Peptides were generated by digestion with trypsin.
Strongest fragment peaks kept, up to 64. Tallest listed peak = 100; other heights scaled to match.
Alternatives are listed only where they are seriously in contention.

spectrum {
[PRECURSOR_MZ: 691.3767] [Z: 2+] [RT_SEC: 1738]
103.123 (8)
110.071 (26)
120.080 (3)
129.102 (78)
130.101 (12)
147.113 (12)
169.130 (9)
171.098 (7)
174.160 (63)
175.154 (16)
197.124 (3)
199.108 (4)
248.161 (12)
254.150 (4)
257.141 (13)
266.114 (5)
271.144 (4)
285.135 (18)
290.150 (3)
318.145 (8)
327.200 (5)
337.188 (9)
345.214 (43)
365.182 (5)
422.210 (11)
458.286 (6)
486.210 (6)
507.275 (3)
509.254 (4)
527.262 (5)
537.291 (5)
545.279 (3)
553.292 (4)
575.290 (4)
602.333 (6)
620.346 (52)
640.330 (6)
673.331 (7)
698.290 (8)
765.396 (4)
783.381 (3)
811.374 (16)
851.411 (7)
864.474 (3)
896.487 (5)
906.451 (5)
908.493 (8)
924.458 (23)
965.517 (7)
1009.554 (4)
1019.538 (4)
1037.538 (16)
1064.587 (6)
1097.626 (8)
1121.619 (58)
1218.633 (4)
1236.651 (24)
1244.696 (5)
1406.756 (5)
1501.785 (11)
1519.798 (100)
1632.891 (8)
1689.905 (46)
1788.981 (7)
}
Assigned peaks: immonium H = 110.071; immonium F = 120.080; y1-H2O = 129.102; y1 = 147.113; y2 = 248.161; a2 = 257.141; b2 = 285.135; y3-H2O = 327.200; y3 = 345.214; b4 = 486.210; b6 = 698.290; a7 = 783.381; b7 = 811.374; b8-H2O = 906.451; b8 = 924.458; b9-H2O = 1019.538; b9 = 1037.538; y10 = 1097.626; y11 = 1244.696
Peptide call: HFSNPDLLIPTK, probability 99%
Mods: none
Calculated mass: 1380.7402 Da
Mass error: -0.9 ppm
Backbone bonds with an ion: 9 of 11
Neutral mass: 1380.739 Da
Order not shown by the fragments: S3-N4, P5-D6